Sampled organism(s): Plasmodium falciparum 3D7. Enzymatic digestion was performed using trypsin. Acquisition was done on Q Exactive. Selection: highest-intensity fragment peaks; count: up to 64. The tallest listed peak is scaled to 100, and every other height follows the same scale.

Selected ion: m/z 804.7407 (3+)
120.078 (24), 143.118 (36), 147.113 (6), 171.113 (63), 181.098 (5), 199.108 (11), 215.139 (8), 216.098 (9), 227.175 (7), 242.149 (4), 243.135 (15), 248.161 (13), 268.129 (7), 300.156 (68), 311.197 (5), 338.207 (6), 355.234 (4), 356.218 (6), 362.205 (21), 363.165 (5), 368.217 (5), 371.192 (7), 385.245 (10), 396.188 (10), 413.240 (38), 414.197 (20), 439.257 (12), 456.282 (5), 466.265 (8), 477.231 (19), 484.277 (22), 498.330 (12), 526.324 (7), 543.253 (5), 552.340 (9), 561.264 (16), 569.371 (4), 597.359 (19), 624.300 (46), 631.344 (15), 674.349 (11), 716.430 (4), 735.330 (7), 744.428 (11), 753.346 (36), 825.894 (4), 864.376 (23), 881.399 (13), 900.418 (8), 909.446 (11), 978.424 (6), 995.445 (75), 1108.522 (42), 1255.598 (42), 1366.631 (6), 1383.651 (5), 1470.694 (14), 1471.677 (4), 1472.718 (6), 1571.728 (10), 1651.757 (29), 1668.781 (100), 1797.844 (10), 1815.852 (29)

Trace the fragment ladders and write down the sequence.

The precursor is at m/z 804.7407, its charge is 3+, and its neutral mass is 2411.200 Da.

We read the y series from the C-terminus, starting from water plus a proton (19.018):
y1 147.113: +128.095 = K
y2 248.161: +101.048 = T
y3 362.205: +114.044 = N
y4 477.231: +115.026 = D
y5 624.300: +147.069 = F
y6 753.346: +129.046 = E
y7 881.399: +128.053 = Q
y8 995.445: +114.046 = N
y9 1108.522: +113.077 = L/I
y10 1255.598: +147.076 = F
y11 1383.651: +128.053 = Q
y12 1470.694: +87.043 = S
y13 1571.728: +101.034 = T
y14 1668.781: +97.053 = P
y15 1815.852: +147.071 = F
Remainder from the last y ion to MH+: 596.36 = a stretch that the mass alone does not identify

b-ion ladder, read starting at the N-terminus, from a single proton (1.007):
b2 171.113: +170.106 = tentatively A + V, or G + L/I, order unknown
b3 300.156: +129.043 = E
b4 413.240: +113.084 = L/I
b5 526.324: +113.084 = L/I
b6 597.359: +71.035 = A
b7 744.428: +147.069 = F

Result: (170.106 Da)ELLAFPTSQFLNQEFDNTK, incomplete where a mass is shown. Leu and Ile weigh the same, so both are written L.

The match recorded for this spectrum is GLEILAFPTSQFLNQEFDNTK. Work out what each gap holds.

GL accounts for the 170.106 gap (calc. 170.106).
The whole peptide comes to 2411.201 Da, against 2411.200 measured.

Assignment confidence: 99%
Ion assignments:
mz,ion
120.078,imm F
143.118,a(2)
147.113,y(1)
171.113,b(2)
181.098,int PT-H2O
199.108,int PT
215.139,int LE-CO
216.098,int SQ
227.175,int IL
243.135,int LE
248.161,y(2)
300.156,b(3)
338.207,int LEI-H2O
356.218,int LEI
362.205,y(3)
363.165,int SQF
385.245,a(4)
413.240,b(4)
414.197,int PTSQ
477.231,y(4)
498.330,a(5)
526.324,b(5)
561.264,int PTSQF
569.371,a(6)
597.359,b(6)
624.300,y(5)
674.349,int PTSQFL
716.430,a(7)
735.330,y(6)-H2O
744.428,b(7)
753.346,y(6)
825.894,y(14)-H2O^2+
864.376,y(7)-NH3
881.399,y(7)
978.424,y(8)-NH3
995.445,y(8)
1108.522,y(9)
1255.598,y(10)
1366.631,y(11)-NH3
1383.651,y(11)
1470.694,y(12)
1571.728,y(13)
1651.757,y(14)-NH3
1668.781,y(14)
1797.844,y(15)-H2O
1815.852,y(15)